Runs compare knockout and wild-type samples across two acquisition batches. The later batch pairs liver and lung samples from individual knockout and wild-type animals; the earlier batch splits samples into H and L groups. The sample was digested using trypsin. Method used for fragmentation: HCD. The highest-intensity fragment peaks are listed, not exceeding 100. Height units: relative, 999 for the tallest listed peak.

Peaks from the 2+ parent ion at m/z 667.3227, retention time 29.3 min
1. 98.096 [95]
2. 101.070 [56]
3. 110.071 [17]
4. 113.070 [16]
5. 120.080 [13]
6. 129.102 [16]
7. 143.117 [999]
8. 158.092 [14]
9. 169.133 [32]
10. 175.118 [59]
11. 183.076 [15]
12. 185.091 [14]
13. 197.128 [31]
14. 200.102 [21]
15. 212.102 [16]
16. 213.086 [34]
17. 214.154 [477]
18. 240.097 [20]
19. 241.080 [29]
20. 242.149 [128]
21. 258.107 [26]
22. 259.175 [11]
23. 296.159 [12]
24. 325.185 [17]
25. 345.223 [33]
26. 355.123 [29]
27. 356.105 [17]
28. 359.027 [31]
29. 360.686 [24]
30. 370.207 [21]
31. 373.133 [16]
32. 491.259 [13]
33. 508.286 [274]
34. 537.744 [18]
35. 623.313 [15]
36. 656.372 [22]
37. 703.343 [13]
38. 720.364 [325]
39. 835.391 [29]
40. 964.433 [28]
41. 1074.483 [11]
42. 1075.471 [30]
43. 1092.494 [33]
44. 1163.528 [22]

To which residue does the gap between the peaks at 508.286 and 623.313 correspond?
With a residue mass of 115.027, aspartate (D) matches the gap of 115.027.

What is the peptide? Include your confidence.
- [Carbamidomethyl]-LAQEDPDYGLR (90%)

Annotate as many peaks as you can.
101.070 is imm. Q; 143.117 is a1; 158.092 is y1-17; 175.118 is y1; 185.091 is int. DP-28; 200.102 is int. AQ; 213.086 is int. DP; 214.154 is a2; 240.097 is int. QE-18; 242.149 is b2; 258.107 is int. QE; 345.223 is y3; 355.123 is int. QED-18; 360.686 is y6^2; 370.207 is b3; 373.133 is int. QED; 491.259 is y4-17; 508.286 is y4; 537.744 is y9-18^2; 623.313 is y5; 703.343 is y6-17; 720.364 is y6; 835.391 is y7; 964.433 is y8; 1074.483 is y9-18; 1075.471 is y9-17; 1092.494 is y9; 1163.528 is y10

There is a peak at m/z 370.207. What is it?
The ion b3 accounts for m/z 370.207: the first 3 residues (LAQ), charge 1+.

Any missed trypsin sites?
No.

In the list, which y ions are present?
y1, y3, y4, y5, y6, y7, y8, y9 and y10.

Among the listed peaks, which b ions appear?
b2 and b3.